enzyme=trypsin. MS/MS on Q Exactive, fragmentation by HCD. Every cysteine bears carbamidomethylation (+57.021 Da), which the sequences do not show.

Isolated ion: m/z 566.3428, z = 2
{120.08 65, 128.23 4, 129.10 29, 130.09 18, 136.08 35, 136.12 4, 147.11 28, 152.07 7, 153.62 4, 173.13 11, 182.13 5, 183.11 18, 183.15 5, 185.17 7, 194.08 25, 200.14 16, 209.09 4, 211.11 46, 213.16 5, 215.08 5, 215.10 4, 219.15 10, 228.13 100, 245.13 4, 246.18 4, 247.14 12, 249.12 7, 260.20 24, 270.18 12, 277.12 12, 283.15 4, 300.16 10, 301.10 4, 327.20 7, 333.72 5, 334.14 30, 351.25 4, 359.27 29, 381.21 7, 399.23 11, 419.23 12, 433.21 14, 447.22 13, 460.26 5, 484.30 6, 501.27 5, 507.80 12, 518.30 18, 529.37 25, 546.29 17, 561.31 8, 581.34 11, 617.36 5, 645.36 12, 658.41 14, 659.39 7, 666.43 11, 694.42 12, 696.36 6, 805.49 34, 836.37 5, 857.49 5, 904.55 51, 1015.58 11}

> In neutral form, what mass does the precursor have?
1130.671 Da [(m/z − 1.00728) × 2].

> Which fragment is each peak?
Imm-F 120.08 | y_1-H2O 129.10 | y_1-NH3 130.09 | y_1 147.11 | int. IV-CO 185.17 | a_2 200.14 | b_2-NH3 211.11 | int. IV 213.16 | int. VF-CO 219.15 | b_2 228.13 | int. VF 247.14 | int. FE-CO 249.12 | y_2 260.20 | int. GIV 270.18 | int. FE 277.12 | int. EGI 300.16 | b_3 327.20 | int. FEG 334.14 | y_3 359.27 | int. EGIV 399.23 | int. VFEG 433.21 | int. FEGI 447.22 | y_9-H2O 2+ 507.80 | y_5 529.37 | y_6 658.41 | y_7 805.49 | y_8 904.55 | y_9-NH3 1015.58

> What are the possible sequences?
VQVFEGIVLK
Match confidence: 99%

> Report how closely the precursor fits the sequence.
Error in ppm: +1.0 (calculated m/z 566.3422).

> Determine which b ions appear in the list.
b2 and b3.

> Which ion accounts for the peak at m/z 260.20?
Peak at m/z 260.20, assigned y_2: the last 2 residues (LK), charge 1+.